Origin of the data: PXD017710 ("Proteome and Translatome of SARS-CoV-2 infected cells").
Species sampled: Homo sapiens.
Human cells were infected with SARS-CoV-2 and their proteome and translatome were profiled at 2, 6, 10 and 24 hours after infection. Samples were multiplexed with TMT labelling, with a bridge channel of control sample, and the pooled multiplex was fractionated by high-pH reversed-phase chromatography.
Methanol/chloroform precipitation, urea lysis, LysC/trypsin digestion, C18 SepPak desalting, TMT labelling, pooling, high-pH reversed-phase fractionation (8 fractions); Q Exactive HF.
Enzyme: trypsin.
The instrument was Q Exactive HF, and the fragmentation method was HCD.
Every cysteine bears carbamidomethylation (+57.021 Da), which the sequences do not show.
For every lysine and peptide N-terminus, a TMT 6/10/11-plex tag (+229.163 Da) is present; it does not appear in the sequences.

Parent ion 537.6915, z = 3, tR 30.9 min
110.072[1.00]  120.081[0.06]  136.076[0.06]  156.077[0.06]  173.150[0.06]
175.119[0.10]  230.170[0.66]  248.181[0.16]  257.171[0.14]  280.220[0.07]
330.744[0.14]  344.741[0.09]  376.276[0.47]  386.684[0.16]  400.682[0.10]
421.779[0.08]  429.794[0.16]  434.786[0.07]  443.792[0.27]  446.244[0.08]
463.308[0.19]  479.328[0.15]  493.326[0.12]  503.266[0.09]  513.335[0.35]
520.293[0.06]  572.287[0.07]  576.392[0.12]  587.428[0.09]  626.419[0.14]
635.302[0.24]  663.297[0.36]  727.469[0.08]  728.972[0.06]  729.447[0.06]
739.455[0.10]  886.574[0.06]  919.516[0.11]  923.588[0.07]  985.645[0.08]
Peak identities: 376.276 y1 +K, 513.335 y2 +H, 257.171 y2(2+), 626.419 y3 +I, 923.588 y6 +PTV, 587.428 b1 +K, 344.741 b2(2+) +T, 886.574 b4 +PT, 443.792 b4(2+), 985.645 b5 +V, 493.326 b5(2+), 434.786 b4-18(2+), 110.072 imm(H), 230.170 whole tag
Candidate: KTPTVIHK 0.99
Formula: C66[13C]12H134N15[15N]3O17 | Precursor error: +2.4 ppm | Bonds covered: 6 of 7 | Protein: GTP-binding protein 4 (GTPBP4, Q9BZE4) | Residues: 29-36 | Taxon: Homo sapiens | Observed mass: 1610.053 Da | Order not fixed by the main ion series: P3-T4
Likely also present: TDGCHAYLSK (3+), giving 446.244 b2, 463.308 y2, 503.266 b3, 576.392 y3, 663.297 b4, 739.455 y4